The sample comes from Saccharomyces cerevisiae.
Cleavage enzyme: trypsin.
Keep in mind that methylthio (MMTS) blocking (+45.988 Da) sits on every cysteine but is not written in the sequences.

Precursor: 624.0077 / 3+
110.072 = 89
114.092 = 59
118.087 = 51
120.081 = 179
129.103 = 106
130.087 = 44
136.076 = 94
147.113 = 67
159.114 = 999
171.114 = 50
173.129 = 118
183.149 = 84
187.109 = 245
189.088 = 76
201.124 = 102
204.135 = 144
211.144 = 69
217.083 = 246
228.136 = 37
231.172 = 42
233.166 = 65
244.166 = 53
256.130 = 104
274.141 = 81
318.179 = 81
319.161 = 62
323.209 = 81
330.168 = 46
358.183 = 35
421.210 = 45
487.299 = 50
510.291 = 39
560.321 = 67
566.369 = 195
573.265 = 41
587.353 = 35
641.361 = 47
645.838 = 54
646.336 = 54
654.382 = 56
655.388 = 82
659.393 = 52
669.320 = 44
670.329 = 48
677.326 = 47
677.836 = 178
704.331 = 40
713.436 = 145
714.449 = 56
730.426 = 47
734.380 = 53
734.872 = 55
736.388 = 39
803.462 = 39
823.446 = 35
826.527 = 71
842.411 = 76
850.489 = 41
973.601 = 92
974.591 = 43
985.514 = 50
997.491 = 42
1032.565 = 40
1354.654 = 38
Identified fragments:
118.087	y1
231.172	y2
228.136	b2
704.331	b6
120.081	imm(F)
Plausible peptides:
1. INEAFEIATSGRPGPVLV [toss-up, 45%]
Precursor neutral mass: 1869.001 Da